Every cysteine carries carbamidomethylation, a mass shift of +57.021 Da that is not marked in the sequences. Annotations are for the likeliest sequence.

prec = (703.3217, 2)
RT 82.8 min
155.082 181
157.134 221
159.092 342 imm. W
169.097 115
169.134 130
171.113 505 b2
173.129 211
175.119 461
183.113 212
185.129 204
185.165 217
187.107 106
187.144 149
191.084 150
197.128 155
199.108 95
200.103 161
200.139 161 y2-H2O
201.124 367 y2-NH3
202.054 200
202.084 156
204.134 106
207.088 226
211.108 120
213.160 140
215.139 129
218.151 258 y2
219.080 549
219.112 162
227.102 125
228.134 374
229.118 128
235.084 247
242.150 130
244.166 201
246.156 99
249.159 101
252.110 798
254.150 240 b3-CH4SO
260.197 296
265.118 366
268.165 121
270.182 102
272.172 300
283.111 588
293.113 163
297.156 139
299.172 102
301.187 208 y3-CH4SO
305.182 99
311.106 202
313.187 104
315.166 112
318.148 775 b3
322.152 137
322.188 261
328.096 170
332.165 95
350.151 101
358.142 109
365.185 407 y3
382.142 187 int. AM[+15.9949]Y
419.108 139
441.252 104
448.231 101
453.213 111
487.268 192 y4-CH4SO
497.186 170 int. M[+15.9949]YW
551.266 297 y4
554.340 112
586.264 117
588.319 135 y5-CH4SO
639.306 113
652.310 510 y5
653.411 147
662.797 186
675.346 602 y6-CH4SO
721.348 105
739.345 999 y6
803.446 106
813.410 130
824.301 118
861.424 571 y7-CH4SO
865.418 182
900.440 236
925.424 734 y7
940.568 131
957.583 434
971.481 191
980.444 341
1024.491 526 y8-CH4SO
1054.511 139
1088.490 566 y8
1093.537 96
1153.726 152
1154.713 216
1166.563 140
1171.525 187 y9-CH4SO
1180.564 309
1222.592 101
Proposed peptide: VAM[+15.9949]YWSTWM[+15.9949]AK
P(correct): 99%
Alternative assignments: -
Modified residues: oxidation on M3 and oxidation on M9; Precursor mass error: +5.8 ppm; Matched intensity: 38%; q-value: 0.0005; Residues whose order the peaks leave open: V1-A2, A10-K11

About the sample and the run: Proteolysis was carried out with trypsin. Instrument | Q Exactive.